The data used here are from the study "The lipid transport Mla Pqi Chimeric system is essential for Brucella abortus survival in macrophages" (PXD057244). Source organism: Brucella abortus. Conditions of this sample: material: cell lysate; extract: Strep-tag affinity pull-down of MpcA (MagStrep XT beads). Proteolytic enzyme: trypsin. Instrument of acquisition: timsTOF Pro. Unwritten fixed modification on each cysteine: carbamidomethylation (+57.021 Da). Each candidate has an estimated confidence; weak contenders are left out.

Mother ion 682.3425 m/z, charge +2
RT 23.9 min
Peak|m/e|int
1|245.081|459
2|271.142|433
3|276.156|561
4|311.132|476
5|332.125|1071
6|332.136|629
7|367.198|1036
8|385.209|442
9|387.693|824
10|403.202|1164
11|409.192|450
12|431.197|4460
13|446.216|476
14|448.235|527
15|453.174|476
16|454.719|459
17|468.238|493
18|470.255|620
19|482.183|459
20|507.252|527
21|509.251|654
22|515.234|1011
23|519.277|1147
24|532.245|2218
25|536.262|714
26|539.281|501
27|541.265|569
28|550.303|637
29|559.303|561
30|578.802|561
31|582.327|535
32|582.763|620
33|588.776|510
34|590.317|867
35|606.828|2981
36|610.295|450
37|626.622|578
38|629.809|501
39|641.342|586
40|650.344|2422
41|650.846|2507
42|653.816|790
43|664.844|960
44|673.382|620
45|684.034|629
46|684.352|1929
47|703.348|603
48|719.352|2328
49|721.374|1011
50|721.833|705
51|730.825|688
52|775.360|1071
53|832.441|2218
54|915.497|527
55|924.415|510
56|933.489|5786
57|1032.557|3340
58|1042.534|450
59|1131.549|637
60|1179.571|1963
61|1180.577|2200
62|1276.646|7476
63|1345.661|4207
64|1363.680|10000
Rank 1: SPM[Oxidation]VTIEAATAEK (99%)
Modified residues: oxidation on M3; Mass error: +0.3 ppm; Intensity explained: 56%; Backbone bonds with an ion: 9 of 12; Protein: 4-hydroxy-tetrahydrodipicolinate synthase (dapA, Q57E96); Residues: 269-281; Taxon: Brucella abortus; Residues whose order the peaks leave open: P2-M3, T10-A11, E12-K13
Marked peaks: 276.156 y2+ | 332.125 b3+ | 367.198 b4-CH4SO+ | 385.209 internal-IEAA | 403.202 a4+ | 431.197 b4+ | 448.235 y4+ | 519.277 y5+ | 532.245 b5+ | 590.317 y6+ | 650.344 p-CH4SO++ | 650.846 p-CH4SO++ isotope | 719.352 y7+ | 832.441 y8+ | 933.489 y9+ | 1032.557 y10+ | 1276.646 y12+ | 1363.680 p+